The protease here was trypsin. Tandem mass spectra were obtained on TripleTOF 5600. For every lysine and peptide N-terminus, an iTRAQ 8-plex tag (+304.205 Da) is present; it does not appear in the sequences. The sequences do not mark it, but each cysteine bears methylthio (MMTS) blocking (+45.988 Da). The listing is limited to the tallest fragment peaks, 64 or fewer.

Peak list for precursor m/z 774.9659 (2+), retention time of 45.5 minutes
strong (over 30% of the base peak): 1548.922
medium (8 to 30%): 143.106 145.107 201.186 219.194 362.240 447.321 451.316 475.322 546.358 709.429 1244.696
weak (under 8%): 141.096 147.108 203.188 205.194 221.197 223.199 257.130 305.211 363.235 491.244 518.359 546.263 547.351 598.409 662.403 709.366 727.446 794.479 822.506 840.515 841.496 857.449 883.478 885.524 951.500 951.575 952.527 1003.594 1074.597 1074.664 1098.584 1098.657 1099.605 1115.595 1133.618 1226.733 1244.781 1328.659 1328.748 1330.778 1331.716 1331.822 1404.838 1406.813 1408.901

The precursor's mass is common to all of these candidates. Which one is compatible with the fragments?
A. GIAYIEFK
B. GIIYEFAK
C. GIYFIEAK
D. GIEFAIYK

Choice A, GIAYIEFK. Matches among the b and y ions: 9 for A, 4 for B, 4 for C and 4 for D.

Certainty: 99%
Annotation: 362.240 = b1, 475.322 = b2, 546.358 = b3, 709.429 = b4, 451.316 = y1, 447.321 = a2, 822.506 = b5, 1003.594 = y5, 518.359 = a3, 1074.597 = y6, 727.446 = y3, 840.515 = y4